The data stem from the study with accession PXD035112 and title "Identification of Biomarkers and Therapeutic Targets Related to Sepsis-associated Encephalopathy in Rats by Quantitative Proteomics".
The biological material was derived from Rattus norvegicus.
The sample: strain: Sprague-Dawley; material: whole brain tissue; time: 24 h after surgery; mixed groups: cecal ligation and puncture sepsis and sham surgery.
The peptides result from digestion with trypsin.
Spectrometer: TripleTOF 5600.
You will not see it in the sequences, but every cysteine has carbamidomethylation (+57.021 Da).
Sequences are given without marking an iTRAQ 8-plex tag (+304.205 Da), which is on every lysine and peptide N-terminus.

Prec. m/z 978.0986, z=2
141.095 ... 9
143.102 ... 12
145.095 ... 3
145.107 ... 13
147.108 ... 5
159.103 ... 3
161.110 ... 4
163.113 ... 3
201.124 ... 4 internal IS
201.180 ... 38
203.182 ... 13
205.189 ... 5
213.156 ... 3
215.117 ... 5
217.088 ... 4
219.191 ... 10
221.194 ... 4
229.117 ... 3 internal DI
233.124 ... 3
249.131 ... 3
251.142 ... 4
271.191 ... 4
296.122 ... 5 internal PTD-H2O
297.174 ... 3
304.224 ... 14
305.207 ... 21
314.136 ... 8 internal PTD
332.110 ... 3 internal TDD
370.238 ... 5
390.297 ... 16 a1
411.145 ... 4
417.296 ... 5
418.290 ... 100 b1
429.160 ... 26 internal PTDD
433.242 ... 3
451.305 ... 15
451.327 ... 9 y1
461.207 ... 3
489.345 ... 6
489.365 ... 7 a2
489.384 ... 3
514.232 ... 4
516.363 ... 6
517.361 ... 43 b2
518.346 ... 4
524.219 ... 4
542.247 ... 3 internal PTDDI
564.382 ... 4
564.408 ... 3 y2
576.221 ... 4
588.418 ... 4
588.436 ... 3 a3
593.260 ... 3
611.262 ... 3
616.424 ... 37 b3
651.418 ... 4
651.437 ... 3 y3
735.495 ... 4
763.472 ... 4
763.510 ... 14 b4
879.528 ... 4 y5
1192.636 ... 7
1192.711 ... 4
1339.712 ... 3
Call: LVVFPTDDISLK [confident, 99%]
Chemical formula: C77[13C]14H151N19[15N]2O25 | Precursor error: +11.6 ppm | Organism: Rattus norvegicus | Measured neutral mass: 1954.183 Da | Order not fixed by the main ion series: P5-D7, D8-I9